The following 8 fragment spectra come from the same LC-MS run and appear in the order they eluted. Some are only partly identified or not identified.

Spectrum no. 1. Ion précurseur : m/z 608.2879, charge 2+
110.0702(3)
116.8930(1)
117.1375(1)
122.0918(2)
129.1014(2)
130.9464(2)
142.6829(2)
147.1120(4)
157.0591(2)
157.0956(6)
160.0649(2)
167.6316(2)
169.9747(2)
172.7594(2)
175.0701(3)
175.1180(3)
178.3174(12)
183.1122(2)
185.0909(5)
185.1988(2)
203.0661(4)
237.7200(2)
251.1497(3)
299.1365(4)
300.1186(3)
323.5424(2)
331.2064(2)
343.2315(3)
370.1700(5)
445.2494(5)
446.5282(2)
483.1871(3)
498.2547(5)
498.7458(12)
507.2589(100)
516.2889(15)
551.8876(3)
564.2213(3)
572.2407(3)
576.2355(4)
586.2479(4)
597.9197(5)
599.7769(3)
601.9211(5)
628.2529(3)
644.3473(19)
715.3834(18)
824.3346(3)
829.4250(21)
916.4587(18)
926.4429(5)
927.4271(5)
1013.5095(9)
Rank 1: SDPSNAQANGVR
Assignment confidence: 0.99
Monoisotopic mass: 1214.5640 Da; Backbone bonds with an ion: 9 of 11; Order not shown by the fragments: S1-D2, G10-V11
Peak labels:
110.0702(3) ?
116.8930(1) ?
117.1375(1) ?
122.0918(2) ?
129.1014(2) GV-CO internal
130.9464(2) ?
142.6829(2) ?
147.1120(4) ?
157.0591(2) ?
157.0956(6) GV internal
160.0649(2) ?
167.6316(2) ?
169.9747(2) ?
172.7594(2) ?
175.0701(3) a2
175.1180(3) y1
178.3174(12) ?
183.1122(2) ?
185.0909(5) PS internal
185.1988(2) ?
203.0661(4) b2
237.7200(2) ?
251.1497(3) ?
299.1365(4) PSN internal
300.1186(3) b3
323.5424(2) ?
331.2064(2) y3
343.2315(3) ?
370.1700(5) PSNA internal
445.2494(5) y4
446.5282(2) ?
483.1871(3) b5-H2O
498.2547(5) y10-H2O^2
498.7458(12) y10-NH3^2
507.2589(100) y10^2
516.2889(15) y5
551.8876(3) ?
564.2213(3) ?
572.2407(3) ?
576.2355(4) ?
586.2479(4) ?
597.9197(5) ?
599.7769(3) parent-NH3^2
601.9211(5) ?
628.2529(3) ?
644.3473(19) y6
715.3834(18) y7
824.3346(3) ?
829.4250(21) y8
916.4587(18) y9
926.4429(5) ?
927.4271(5) ?
1013.5095(9) y10

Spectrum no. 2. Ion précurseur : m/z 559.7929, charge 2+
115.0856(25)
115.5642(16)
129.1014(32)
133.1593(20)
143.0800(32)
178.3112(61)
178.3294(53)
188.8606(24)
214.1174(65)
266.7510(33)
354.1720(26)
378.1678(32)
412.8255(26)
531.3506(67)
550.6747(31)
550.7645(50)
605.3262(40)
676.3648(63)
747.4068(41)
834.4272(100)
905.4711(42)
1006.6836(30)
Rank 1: AAAASAASAAAASK
Assignment confidence: 0.90
Monoisotopic mass: 1117.5728 Da; Backbone bonds with an ion: 6 of 13; Order not shown by the fragments: S8-K14
Peak labels:
115.0856(25) a2
115.5642(16) ?
129.1014(32) y1-H2O
133.1593(20) ?
143.0800(32) b2
178.3112(61) ?
178.3294(53) ?
188.8606(24) ?
214.1174(65) b3
266.7510(33) ?
354.1720(26) b5-H2O
378.1678(32) ?
412.8255(26) ?
531.3506(67) ?
550.6747(31) ?
550.7645(50) ?
605.3262(40) y7
676.3648(63) y8
747.4068(41) y9
834.4272(100) y10
905.4711(42) y11
1006.6836(30) ?

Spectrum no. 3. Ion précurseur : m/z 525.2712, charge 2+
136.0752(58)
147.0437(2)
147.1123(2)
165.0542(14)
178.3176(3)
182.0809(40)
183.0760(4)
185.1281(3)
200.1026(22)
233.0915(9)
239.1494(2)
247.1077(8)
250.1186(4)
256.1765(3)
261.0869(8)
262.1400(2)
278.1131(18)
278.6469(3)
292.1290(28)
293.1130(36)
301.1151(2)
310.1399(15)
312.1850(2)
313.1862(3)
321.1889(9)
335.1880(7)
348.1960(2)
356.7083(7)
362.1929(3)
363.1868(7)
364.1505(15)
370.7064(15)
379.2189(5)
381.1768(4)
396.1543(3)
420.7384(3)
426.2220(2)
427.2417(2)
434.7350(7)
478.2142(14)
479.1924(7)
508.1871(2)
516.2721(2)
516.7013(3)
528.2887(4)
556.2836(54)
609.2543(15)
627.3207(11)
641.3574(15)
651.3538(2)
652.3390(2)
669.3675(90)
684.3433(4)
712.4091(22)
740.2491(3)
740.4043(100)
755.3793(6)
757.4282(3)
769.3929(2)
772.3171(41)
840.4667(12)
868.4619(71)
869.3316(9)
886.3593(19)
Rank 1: VRNGEIAQY
Assignment confidence: 0.99
Monoisotopic mass: 1048.5302 Da; Backbone bonds with an ion: 6 of 8; Order not shown by the fragments: V1-R2, N3-G4
Peak labels:
136.0752(58) imm(Y)
147.0437(2) ?
147.1123(2) ?
165.0542(14) ?
178.3176(3) ?
182.0809(40) y1
183.0760(4) ?
185.1281(3) IA internal
200.1026(22) AQ internal
233.0915(9) ?
239.1494(2) b2-NH3
247.1077(8) ?
250.1186(4) ?
256.1765(3) b2
261.0869(8) ?
262.1400(2) ?
278.1131(18) ?
278.6469(3) b5^2
292.1290(28) y2-H2O
293.1130(36) y2-NH3
301.1151(2) NGE internal
310.1399(15) y2
312.1850(2) ?
313.1862(3) IAQ internal
321.1889(9) ?
335.1880(7) b6^2
348.1960(2) ?
356.7083(7) ?
362.1929(3) b7-NH3^2
363.1868(7) ?
364.1505(15) y3-NH3
370.7064(15) b7^2
379.2189(5) ?
381.1768(4) y3
396.1543(3) ?
420.7384(3) ?
426.2220(2) b8-NH3^2
427.2417(2) b4
434.7350(7) b8^2
478.2142(14) ?
479.1924(7) ?
508.1871(2) ?
516.2721(2) parent-H2O^2
516.7013(3) ?
528.2887(4) a5
556.2836(54) b5
609.2543(15) ?
627.3207(11) ?
641.3574(15) ?
651.3538(2) b6-H2O
652.3390(2) b6-NH3
669.3675(90) b6
684.3433(4) ?
712.4091(22) a7
740.2491(3) ?
740.4043(100) b7
755.3793(6) ?
757.4282(3) ?
769.3929(2) ?
772.3171(41) ?
840.4667(12) a8
868.4619(71) b8
869.3316(9) ?
886.3593(19) ?

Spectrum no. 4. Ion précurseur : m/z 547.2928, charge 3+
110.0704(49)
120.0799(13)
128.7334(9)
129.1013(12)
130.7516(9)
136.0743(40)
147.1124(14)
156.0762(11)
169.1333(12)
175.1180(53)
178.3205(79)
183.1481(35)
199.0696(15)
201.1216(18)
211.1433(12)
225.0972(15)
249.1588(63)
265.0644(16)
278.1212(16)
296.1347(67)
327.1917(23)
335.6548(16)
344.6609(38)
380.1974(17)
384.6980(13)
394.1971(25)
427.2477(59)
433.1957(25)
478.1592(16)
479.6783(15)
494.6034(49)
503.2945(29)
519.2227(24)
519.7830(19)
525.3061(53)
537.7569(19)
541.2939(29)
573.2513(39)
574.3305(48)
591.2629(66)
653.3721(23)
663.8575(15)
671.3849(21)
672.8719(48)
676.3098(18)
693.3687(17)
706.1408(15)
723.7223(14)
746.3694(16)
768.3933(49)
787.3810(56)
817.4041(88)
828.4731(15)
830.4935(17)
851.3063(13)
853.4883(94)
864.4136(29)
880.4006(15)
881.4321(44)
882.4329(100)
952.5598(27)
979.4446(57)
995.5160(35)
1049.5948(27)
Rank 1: SAHHSAPVLS(-h2o)PATVQR
Assignment confidence: 0.75
Peak labels:
110.0704(49) imm(H)
120.0799(13) ?
128.7334(9) ?
129.1013(12) ?
130.7516(9) ?
136.0743(40) ?
147.1124(14) ?
156.0762(11) ?
169.1333(12) ?
175.1180(53) y1
178.3205(79) ?
183.1481(35) ?
199.0696(15) ?
201.1216(18) TV internal
211.1433(12) ?
225.0972(15) HS internal
249.1588(63) ?
265.0644(16) ?
278.1212(16) b3-H2O
296.1347(67) b3
327.1917(23) y6-H2O^2
335.6548(16) b7-H2O^2
344.6609(38) b7^2
380.1974(17) ?
384.6980(13) ?
394.1971(25) b8^2
427.2477(59) y8^2
433.1957(25) b4
478.1592(16) ?
479.6783(15) ?
494.6034(49) y14^3
503.2945(29) y4
519.2227(24) ?
519.7830(19) ?
525.3061(53) y10^2
537.7569(19) ?
541.2939(29) parent-H2O^3
573.2513(39) b6-H2O
574.3305(48) y5
591.2629(66) b6
653.3721(23) y6-H2O
663.8575(15) y13-H2O^2
671.3849(21) y6
672.8719(48) y13^2
676.3098(18) ?
693.3687(17) ?
706.1408(15) ?
723.7223(14) ?
746.3694(16) ?
768.3933(49) y15-NH3^2
787.3810(56) b8
817.4041(88) ?
828.4731(15) ?
830.4935(17) ?
851.3063(13) ?
853.4883(94) y8
864.4136(29) ?
880.4006(15) ?
881.4321(44) ?
882.4329(100) ?
952.5598(27) y9
979.4446(57) ?
995.5160(35) ?
1049.5948(27) y10

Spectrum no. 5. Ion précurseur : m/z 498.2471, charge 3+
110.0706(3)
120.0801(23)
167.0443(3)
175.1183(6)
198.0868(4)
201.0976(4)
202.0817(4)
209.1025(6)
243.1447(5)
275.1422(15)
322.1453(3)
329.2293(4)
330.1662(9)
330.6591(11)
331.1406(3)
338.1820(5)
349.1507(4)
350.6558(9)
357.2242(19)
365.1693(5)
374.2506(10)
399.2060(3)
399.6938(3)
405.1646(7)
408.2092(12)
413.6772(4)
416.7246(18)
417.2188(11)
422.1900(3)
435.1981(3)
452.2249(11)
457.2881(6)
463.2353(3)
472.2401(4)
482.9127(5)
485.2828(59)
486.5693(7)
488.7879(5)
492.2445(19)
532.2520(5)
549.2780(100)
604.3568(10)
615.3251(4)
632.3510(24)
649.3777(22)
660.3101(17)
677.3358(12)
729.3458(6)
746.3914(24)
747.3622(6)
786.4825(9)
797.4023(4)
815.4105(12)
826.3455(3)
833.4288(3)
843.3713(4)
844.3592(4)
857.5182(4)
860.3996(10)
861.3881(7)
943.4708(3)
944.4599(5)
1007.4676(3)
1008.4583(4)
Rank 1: RSLQFNSQ(-nh3)PNYR
Assignment confidence: 0.90
Monoisotopic mass: 1491.7219 Da; Backbone bonds with an ion: 9 of 11; Order not shown by the fragments: R1-L3
Peak labels:
110.0706(3) ?
120.0801(23) imm(F)
167.0443(3) ?
175.1183(6) y1
198.0868(4) ?
201.0976(4) ?
202.0817(4) NS internal
209.1025(6) ?
243.1447(5) b4^2
275.1422(15) y4^2
322.1453(3) y5-NH3^2
329.2293(4) a3
330.1662(9) ?
330.6591(11) y5^2
331.1406(3) FNS-H2O internal
338.1820(5) y2
349.1507(4) FNS internal
350.6558(9) ?
357.2242(19) b3
365.1693(5) y6-H2O^2
374.2506(10) ?
399.2060(3) ?
399.6938(3) ?
405.1646(7) ?
408.2092(12) b7-H2O^2
413.6772(4) ?
416.7246(18) ?
417.2188(11) b7^2
422.1900(3) y7-H2O^2
435.1981(3) y3-NH3
452.2249(11) y3
457.2881(6) a4
463.2353(3) ?
472.2401(4) ?
482.9127(5) ?
485.2828(59) b4
486.5693(7) ?
488.7879(5) ?
492.2445(19) parent-H2O^3
532.2520(5) y4-NH3
549.2780(100) y4
604.3568(10) a5
615.3251(4) b5-NH3
632.3510(24) b5
649.3777(22) ?
660.3101(17) y5
677.3358(12) ?
729.3458(6) ?
746.3914(24) b6
747.3622(6) ?
786.4825(9) ?
797.4023(4) ?
815.4105(12) b7-H2O
826.3455(3) ?
833.4288(3) b7
843.3713(4) y7-H2O
844.3592(4) y7-NH3
857.5182(4) ?
860.3996(10) ?
861.3881(7) y7
943.4708(3) ?
944.4599(5) b8
1007.4676(3) ?
1008.4583(4) y8

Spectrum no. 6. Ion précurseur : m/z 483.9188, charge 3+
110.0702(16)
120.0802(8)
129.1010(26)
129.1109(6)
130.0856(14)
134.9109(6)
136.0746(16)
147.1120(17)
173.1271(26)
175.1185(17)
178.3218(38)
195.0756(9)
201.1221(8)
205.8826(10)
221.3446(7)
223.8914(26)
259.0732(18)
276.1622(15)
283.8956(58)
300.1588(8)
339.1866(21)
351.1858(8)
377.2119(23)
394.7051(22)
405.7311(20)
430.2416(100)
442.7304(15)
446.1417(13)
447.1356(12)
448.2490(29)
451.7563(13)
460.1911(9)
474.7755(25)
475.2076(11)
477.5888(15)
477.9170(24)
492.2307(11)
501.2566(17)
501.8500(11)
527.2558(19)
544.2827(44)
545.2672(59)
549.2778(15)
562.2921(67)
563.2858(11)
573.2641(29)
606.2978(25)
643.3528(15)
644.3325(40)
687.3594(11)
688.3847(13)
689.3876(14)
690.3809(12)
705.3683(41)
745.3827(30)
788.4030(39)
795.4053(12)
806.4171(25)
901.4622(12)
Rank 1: SPNHLGVTVN(-nh3)ATTR
Assignment confidence: 0.70
Peak labels:
110.0702(16) imm(H)
120.0802(8) ?
129.1010(26) ?
129.1109(6) ?
130.0856(14) ?
134.9109(6) ?
136.0746(16) ?
147.1120(17) ?
173.1271(26) VT-CO internal
175.1185(17) y1
178.3218(38) ?
195.0756(9) ?
201.1221(8) VT internal
205.8826(10) ?
221.3446(7) ?
223.8914(26) ?
259.0732(18) ?
276.1622(15) y2
283.8956(58) ?
300.1588(8) ?
339.1866(21) ?
351.1858(8) ?
377.2119(23) y3
394.7051(22) b8-H2O^2
405.7311(20) ?
430.2416(100) y4-H2O
442.7304(15) y9-NH3^2
446.1417(13) ?
447.1356(12) ?
448.2490(29) y4
451.7563(13) ?
460.1911(9) ?
474.7755(25) ?
475.2076(11) ?
477.5888(15) ?
477.9170(24) parent-H2O^3
492.2307(11) ?
501.2566(17) ?
501.8500(11) ?
527.2558(19) y5-H2O
544.2827(44) ?
545.2672(59) y5
549.2778(15) b5
562.2921(67) ?
563.2858(11) ?
573.2641(29) ?
606.2978(25) b6
643.3528(15) ?
644.3325(40) y6
687.3594(11) b7-H2O
688.3847(13) ?
689.3876(14) ?
690.3809(12) ?
705.3683(41) b7
745.3827(30) y7
788.4030(39) b8-H2O
795.4053(12) ?
806.4171(25) b8
901.4622(12) y9

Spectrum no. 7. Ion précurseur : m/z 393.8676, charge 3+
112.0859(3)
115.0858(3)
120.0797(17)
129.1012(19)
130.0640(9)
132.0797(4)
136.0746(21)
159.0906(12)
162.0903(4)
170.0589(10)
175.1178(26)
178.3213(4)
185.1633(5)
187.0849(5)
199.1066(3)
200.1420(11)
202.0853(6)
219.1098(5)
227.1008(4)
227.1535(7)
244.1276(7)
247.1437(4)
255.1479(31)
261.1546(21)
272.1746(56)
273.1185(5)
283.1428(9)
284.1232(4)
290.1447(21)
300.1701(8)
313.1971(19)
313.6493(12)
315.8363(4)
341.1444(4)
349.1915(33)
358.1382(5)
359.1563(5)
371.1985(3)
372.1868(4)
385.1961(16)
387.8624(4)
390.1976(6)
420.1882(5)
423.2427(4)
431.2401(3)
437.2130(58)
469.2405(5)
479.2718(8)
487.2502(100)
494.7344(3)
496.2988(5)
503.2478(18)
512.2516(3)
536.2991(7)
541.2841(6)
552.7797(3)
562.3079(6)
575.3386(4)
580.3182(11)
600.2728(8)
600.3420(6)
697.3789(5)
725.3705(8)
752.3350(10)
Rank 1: GVRPS(-h2o)TYFDR
Assignment confidence: 0.45
Next best: GVRPST(-h2o)YFDR [0.45]
These differ only in where the modification sits.
Peak labels, assuming the first:
112.0859(3) imm(R-NH3)
115.0858(3) ?
120.0797(17) imm(F)
129.1012(19) a2
130.0640(9) ?
132.0797(4) ?
136.0746(21) imm(Y)
159.0906(12) ?
162.0903(4) ?
170.0589(10) ?
175.1178(26) y1
178.3213(4) ?
185.1633(5) ?
187.0849(5) ?
199.1066(3) ?
200.1420(11) ?
202.0853(6) ?
219.1098(5) y3^2
227.1008(4) ?
227.1535(7) ?
244.1276(7) ?
247.1437(4) ?
255.1479(31) ?
261.1546(21) ?
272.1746(56) ?
273.1185(5) y2-NH3
283.1428(9) ?
284.1232(4) ?
290.1447(21) y2
300.1701(8) ?
313.1971(19) b3
313.6493(12) ?
315.8363(4) ?
341.1444(4) ?
349.1915(33) ?
358.1382(5) ?
359.1563(5) ?
371.1985(3) ?
372.1868(4) ?
385.1961(16) ?
387.8624(4) parent-H2O^3
390.1976(6) ?
420.1882(5) y3-NH3
423.2427(4) ?
431.2401(3) ?
437.2130(58) y3
469.2405(5) ?
479.2718(8) b5
487.2502(100) ?
494.7344(3) ?
496.2988(5) ?
503.2478(18) ?
512.2516(3) y8^2
536.2991(7) ?
541.2841(6) ?
552.7797(3) y9-H2O^2
562.3079(6) b6-H2O
575.3386(4) ?
580.3182(11) b6
600.2728(8) y4
600.3420(6) ?
697.3789(5) ?
725.3705(8) b7-H2O
752.3350(10) y6-H2O

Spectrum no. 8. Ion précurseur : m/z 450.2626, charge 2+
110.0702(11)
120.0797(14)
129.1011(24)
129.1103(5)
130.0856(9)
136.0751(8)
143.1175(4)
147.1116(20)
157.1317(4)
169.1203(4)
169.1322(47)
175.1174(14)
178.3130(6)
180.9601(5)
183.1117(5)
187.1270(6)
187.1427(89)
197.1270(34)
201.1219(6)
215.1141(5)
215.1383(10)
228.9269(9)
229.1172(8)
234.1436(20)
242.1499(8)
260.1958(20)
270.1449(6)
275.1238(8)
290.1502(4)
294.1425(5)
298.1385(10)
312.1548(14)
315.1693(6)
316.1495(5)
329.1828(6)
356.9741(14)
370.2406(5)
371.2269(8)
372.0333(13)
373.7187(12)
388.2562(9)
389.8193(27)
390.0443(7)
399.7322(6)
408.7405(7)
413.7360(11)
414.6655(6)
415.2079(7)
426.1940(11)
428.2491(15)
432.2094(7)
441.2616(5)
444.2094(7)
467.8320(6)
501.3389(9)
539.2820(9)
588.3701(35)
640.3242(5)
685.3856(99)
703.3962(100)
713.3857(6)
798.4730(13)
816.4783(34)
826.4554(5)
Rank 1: T(-h2o)IDSLQLK
Assignment confidence: 0.85
Next best: TID(-h2o)SLQLK [0.05]
These differ only in where the modification sits.
Monoisotopic mass: 898.5124 Da; Backbone bonds with an ion: 7 of 7; Order not shown by the fragments: none
Peak labels, assuming the first:
110.0702(11) ?
120.0797(14) ?
129.1011(24) y1-H2O
129.1103(5) ?
130.0856(9) y1-NH3
136.0751(8) ?
143.1175(4) ?
147.1116(20) y1
157.1317(4) ?
169.1203(4) ?
169.1322(47) a2
175.1174(14) ?
178.3130(6) ?
180.9601(5) ?
183.1117(5) SL-H2O internal
187.1270(6) ?
187.1427(89) ?
197.1270(34) b2
201.1219(6) SL internal
215.1141(5) ?
215.1383(10) ?
228.9269(9) ?
229.1172(8) ID internal
234.1436(20) ?
242.1499(8) LQ internal
260.1958(20) y2
270.1449(6) ?
275.1238(8) ?
290.1502(4) ?
294.1425(5) b3-H2O
298.1385(10) IDS-H2O internal
312.1548(14) b3
315.1693(6) ?
316.1495(5) IDS internal
329.1828(6) SLQ internal
356.9741(14) ?
370.2406(5) y3-H2O
371.2269(8) y3-NH3
372.0333(13) ?
373.7187(12) ?
388.2562(9) y3
389.8193(27) ?
390.0443(7) ?
399.7322(6) y7-H2O^2
408.7405(7) y7^2
413.7360(11) ?
414.6655(6) ?
415.2079(7) ?
426.1940(11) ?
428.2491(15) ?
432.2094(7) ?
441.2616(5) parent-H2O^2
444.2094(7) DSLQ internal
467.8320(6) ?
501.3389(9) y4
539.2820(9) ?
588.3701(35) y5
640.3242(5) b6
685.3856(99) y6-H2O
703.3962(100) y6
713.3857(6) ?
798.4730(13) y7-H2O
816.4783(34) y7
826.4554(5) ?

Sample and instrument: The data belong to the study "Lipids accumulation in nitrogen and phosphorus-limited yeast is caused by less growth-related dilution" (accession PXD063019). The study covers Yarrowia lipolytica and Rhodotorula toruloides. Recorded for this sample: strain: IFO0880; material: cells; method: label-free data-dependent acquisition, Orbitrap Fusion Lumos. Proteolytic enzyme: trypsin. Peptides were fragmented with HCD.